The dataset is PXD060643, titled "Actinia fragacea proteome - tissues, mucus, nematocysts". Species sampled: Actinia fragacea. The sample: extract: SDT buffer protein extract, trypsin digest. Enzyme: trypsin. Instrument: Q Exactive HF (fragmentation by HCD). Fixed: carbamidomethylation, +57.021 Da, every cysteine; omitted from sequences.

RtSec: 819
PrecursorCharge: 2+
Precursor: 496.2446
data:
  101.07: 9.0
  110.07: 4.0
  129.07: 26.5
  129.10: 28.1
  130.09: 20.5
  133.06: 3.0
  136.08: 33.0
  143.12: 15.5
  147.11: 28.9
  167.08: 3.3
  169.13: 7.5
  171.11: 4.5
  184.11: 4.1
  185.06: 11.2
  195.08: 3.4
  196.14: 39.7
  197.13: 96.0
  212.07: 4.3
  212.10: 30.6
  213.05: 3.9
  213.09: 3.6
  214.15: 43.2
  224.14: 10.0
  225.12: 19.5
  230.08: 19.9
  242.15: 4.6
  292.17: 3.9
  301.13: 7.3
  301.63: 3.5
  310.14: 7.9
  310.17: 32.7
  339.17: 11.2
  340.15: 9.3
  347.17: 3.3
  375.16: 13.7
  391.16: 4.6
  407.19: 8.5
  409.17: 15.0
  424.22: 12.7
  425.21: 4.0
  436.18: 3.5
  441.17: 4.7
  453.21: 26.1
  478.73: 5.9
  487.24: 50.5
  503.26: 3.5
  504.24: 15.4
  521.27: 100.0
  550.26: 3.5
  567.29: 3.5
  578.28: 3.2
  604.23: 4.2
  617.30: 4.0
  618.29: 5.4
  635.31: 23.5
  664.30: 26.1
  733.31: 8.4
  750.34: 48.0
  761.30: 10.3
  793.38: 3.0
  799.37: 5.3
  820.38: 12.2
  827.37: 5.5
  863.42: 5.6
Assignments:
* 147.11 = y_1 +K
* 310.17 = y_2 +Y
* 424.22 = y_3 +N
* 521.27 = y_4 +P
* 635.31 = y_5 +N
* 750.34 = y_6 +D
* 863.42 = y_7 +I
* 242.15 = b_2 +QI
* 129.10 = y_1-18
* 130.09 = y_1-17
* 292.17 = y_2-18
* 407.19 = y_3-17
* 503.26 = y_4-18
* 504.24 = y_4-17
* 618.29 = y_5-17
* 733.31 = y_6-17
* 224.14 = b_2-18
* 225.12 = b_2-17
* 339.17 = b_3-18
* 340.15 = b_3-17
* 453.21 = b_4-18
* 550.26 = b_5-18
* 664.30 = b_6-18
* 827.37 = b_7-18
* 101.07 = a_1
* 214.15 = a_2
* 487.24 = p-18^2+
* 184.11 = internal NP-28
* 212.10 = internal NP
* 230.08 = internal DN
* 375.16 = internal PNY
* 441.17 = internal DNPN
* 136.08 = immonium Y
Shortlist: {"QIDNPNYK": "almost certain, 99%"}
Mass error: -2.4 ppm | Source protein: Calreticulin (LOC116307343, A0A6P8J0L6) | Position in protein: 278-285